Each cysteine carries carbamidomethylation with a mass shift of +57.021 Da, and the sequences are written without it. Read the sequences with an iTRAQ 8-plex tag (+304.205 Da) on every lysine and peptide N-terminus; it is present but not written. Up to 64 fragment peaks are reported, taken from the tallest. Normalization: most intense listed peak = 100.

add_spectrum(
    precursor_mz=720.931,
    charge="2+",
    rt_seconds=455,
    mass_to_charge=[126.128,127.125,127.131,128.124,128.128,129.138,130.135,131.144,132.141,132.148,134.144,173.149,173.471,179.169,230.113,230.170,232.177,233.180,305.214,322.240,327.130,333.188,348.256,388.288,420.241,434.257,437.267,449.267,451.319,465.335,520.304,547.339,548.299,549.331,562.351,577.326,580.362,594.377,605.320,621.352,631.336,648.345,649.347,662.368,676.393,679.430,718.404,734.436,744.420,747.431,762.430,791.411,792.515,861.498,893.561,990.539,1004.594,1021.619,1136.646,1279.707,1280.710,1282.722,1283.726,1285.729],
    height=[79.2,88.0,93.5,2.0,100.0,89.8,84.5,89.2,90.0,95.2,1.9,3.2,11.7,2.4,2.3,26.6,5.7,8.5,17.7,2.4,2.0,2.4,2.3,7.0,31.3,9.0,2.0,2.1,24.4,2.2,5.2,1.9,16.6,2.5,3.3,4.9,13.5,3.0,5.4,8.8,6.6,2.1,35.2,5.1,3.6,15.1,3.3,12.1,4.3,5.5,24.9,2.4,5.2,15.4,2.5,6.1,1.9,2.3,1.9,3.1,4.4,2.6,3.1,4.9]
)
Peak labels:
y1 +K 451.319
y2 +E 580.362
y3 +V 679.430
y4 +I 792.515
y5 +T 893.561
y6 +Q 1021.619
b1 +D 420.241
b2 +Q 548.299
b3 +T 649.347
b4 +I 762.430
b5 +V 861.498
b6 +E 990.539
y2-H2O 562.351
y6-NH3 1004.594
b3-H2O 631.336
b4-H2O 744.420
a2 520.304
a3 621.352
a4 734.436
whole tag 305.214
Possible sequences:
* DQTIVEK (confidence 99%)
Elemental formula: C49[13C]14H109N15[15N]2O20
Bond coverage: 6 of 6
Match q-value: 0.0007
Protein: S-(hydroxymethyl)glutathione dehydrogenase (SFA1, P32771)
Measured neutral mass: 1439.847 Da

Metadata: Sampled organism(s): Saccharomyces cerevisiae. The digesting enzyme was trypsin. The fragments were produced by HCD.